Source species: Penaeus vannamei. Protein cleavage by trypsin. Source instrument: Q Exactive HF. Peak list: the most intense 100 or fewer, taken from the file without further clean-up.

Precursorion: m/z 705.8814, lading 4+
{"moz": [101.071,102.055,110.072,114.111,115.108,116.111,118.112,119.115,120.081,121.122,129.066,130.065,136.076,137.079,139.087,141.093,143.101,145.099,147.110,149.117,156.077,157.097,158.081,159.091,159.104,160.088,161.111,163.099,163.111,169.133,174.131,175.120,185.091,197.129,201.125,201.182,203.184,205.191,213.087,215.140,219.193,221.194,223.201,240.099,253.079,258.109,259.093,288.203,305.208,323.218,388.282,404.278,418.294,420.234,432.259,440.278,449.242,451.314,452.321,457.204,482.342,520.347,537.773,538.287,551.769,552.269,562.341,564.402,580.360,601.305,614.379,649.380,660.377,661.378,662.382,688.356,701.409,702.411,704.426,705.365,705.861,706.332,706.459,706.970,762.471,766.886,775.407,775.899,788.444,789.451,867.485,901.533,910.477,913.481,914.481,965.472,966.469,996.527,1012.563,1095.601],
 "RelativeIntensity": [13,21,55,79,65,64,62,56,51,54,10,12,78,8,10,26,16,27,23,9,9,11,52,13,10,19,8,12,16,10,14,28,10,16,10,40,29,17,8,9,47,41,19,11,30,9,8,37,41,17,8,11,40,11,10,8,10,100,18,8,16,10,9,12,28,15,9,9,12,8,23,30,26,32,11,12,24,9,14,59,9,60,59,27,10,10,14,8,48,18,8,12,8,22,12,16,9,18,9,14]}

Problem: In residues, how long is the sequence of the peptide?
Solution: 19 residues long.

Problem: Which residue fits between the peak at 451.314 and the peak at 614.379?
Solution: It works out to 163.065, which fits tyrosine (Y) (residue mass 163.063).

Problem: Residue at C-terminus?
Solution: Lysine (K)

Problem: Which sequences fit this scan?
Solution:
  SK[iTRAQ8plex]ELTTEIDNNIEQISSYK[iTRAQ8plex] | 99%

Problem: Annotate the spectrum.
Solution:
m/z 101.071: Q immonium
m/z 102.055: E immonium
m/z 114.111: reporter
m/z 115.108: reporter
m/z 116.111: reporter
m/z 118.112: reporter
m/z 119.115: reporter
m/z 121.122: reporter
m/z 136.076: Y immonium
m/z 137.079: Y immonium iso1
m/z 432.259: b5++
m/z 451.314: y1
m/z 452.321: y1 iso1
m/z 457.204: internal IDNN
m/z 520.347: b2
m/z 614.379: y2
m/z 649.380: b3
m/z 701.409: y3
m/z 702.411: y3 iso1
m/z 762.471: b4
m/z 766.886: b11-NH3++
m/z 775.407: b11++
m/z 788.444: y4
m/z 789.451: y4 iso1
m/z 901.533: y5
m/z 1012.563: y6-NH3

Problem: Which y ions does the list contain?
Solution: y1, y2, y3, y4 and y5.

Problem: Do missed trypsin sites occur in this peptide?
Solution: 1 missed, following K2.

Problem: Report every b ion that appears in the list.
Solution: b2, b3, b4, b5 and b11.

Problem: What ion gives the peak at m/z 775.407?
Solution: m/z 775.407, ion b11++, the first 11 residues (SKELTTEIDNN), charge 2+.